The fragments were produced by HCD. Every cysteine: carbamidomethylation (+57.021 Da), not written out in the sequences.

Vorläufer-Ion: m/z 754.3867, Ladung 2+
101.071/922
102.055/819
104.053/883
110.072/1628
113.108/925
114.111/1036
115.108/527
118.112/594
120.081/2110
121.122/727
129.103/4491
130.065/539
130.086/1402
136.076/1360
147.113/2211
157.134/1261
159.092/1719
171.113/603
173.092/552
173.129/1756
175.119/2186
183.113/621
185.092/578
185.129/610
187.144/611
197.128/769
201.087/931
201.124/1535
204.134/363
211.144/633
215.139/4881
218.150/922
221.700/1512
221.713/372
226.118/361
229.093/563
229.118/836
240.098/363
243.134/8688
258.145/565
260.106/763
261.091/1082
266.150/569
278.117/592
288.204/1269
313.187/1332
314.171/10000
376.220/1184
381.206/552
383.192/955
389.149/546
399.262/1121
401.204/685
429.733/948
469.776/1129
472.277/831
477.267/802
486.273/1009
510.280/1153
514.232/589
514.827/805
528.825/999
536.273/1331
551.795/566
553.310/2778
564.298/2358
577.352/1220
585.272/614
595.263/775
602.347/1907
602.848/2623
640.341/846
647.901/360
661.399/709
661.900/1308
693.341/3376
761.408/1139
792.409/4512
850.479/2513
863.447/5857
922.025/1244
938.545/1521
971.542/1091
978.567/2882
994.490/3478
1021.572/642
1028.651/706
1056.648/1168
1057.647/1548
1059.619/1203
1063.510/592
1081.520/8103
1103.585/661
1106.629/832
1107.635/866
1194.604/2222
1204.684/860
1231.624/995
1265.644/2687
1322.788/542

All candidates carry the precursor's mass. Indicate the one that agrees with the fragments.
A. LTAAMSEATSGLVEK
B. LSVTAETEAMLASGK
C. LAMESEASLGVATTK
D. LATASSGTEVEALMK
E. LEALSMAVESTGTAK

LEALSMAVESTGTAK, candidate E.

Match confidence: near certain, 99%
Ions assigned:
102.055 → imm E
104.053 → imm M
129.103 → y1-H2O
130.086 → y1-NH3
147.113 → y1
157.134 → int(AL-CO)
171.113 → int(AV)
173.092 → int(TA)
185.129 → int(AL)
201.087 → int(EA)
201.124 → y2-NH3
215.139 → a2
218.150 → y2
229.118 → int(VE)
243.134 → b2
314.171 → b3
376.220 → y4
401.204 → int(EALS)
477.267 → y5
564.298 → y6
693.341 → y7
792.409 → y8
863.447 → y9
994.490 → y10
1063.510 → y11-H2O
1081.520 → y11
1194.604 → y12
1265.644 → y13